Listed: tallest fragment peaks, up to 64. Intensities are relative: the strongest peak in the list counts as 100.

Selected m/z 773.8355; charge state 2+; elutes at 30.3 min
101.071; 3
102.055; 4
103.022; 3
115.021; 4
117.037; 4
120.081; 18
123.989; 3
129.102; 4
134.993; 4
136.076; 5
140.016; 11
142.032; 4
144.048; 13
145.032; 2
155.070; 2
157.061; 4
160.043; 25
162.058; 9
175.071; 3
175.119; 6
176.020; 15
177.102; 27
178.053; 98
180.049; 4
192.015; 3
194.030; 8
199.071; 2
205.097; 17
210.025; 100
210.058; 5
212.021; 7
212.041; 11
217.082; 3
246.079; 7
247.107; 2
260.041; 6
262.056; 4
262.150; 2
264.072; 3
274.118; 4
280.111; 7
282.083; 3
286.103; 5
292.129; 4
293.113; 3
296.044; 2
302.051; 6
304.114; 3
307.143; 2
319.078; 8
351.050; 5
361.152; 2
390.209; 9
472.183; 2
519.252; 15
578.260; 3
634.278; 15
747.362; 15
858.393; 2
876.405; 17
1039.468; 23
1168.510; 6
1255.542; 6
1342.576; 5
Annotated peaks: 177.102 [a2] | 1039.468 [y9] | 120.081 [F immonium] | 205.097 [b2] | 876.405 [y8] | 519.252 [y5] | 747.362 [y7] | 634.278 [y6] | 390.209 [y4] | 175.119 [y1] | 1168.510 [y10] | 1255.542 [y11] | 136.076 [Y immonium] | 286.103 [int. SSE-H2O] | 1342.576 [y12] | 292.129 [b3] | 274.118 [b3-H2O] | 102.055 [E immonium] | 304.114 [int. SSE] | 858.393 [y8-H2O] | 361.152 [b4-H2O] | 262.150 [y2]
Proposed sequence: GFSSEYEIDEGASR - high, 99%
Mods: none | Precursor mass error: -1.2 ppm | Intensity explained: 34% | Order taken from the database: G1-F2, G11-A12

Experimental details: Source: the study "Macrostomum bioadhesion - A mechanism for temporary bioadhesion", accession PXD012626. The sample was taken from Macrostomum lignano. The sample: strain: DV1; material: adhesive footprints. The digestion used trypsin. The spectra come from Q Exactive, and fragmentation was by HCD.